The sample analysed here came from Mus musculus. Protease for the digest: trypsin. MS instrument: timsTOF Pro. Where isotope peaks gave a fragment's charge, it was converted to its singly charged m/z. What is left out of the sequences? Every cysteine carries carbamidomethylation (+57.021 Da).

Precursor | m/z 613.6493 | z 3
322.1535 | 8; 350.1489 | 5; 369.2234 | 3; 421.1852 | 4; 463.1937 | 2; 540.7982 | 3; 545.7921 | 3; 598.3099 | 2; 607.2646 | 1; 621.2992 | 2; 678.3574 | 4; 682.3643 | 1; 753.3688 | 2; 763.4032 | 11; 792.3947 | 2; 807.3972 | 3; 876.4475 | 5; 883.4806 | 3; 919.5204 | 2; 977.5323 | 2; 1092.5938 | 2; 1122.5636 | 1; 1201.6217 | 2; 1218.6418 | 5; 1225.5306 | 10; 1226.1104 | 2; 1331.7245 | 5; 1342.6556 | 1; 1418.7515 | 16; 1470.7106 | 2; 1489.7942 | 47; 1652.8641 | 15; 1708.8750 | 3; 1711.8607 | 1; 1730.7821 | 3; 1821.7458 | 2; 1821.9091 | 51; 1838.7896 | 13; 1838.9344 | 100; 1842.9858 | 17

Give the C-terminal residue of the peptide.
R, arginine.

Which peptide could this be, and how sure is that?
WYASLQK(+86.04)PSWHPPR
Match confidence: 90%

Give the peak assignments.
parent at 1838.93, y12 at 1489.79, y11 at 1418.75, y13 at 1652.86, a2 at 322.15, y10 at 1331.72, b2 at 350.15, y9 at 1218.64, y7 at 876.45, b3 at 421.19, y8 2+ at 545.79, y3 at 369.22, y9-NH3 at 1201.62, b11 at 1470.71, b5 at 621.30

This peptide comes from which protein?
Translocator protein (Tspo, P50637), residues 33 to 46.

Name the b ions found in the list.
b2, b3, b5 and b11.

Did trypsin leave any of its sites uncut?
None.

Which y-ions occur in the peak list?
y3, y7, y8, y9, y10, y11, y12 and y13.